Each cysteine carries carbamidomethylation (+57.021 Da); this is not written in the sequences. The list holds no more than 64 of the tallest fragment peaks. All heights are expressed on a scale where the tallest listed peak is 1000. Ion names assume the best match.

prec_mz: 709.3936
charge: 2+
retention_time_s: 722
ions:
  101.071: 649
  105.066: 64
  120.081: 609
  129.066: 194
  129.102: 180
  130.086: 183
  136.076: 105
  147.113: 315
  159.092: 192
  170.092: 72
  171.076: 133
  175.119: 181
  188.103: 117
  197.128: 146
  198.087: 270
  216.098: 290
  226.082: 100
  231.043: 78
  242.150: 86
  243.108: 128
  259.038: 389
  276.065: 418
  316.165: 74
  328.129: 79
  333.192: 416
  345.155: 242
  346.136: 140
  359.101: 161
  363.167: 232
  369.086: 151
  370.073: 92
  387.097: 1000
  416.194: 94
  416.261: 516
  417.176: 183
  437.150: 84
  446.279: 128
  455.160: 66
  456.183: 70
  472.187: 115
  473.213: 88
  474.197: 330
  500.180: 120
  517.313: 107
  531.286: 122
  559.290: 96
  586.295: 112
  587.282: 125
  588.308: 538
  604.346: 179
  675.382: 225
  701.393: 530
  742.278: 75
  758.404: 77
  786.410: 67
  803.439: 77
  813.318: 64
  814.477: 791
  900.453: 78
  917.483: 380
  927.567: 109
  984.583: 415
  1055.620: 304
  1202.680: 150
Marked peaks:
101.071  a1
120.081  imm. F
129.066  int. AG
175.119  y1
188.103  a2
198.087  b2-H2O
216.098  b2
242.150  int. QI
345.155  b3-H2O
346.136  b3-NH3
363.167  b3
416.194  b4-H2O
416.261  y3
417.176  b4-NH3
473.213  b5-H2O
474.197  b5-NH3
531.286  y4
586.295  b6-H2O
587.282  b6-NH3
588.308  y5
701.393  y6
814.477  y7
927.567  y8
984.583  y9
1055.620  y10
1202.680  y11
Possible identities: {"QSFAGIIIGDQIR": "almost certain, 99%"}
Error: +0.1 ppm
Cleavages seen: 10 of 12
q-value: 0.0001
Residues whose order the peaks leave open: Q1-S2, Q11-I12

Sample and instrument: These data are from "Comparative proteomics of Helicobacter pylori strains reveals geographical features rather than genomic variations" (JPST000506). Sample conditions: organism: Helicobacter pylori. Proteins were proteolysed with trypsin.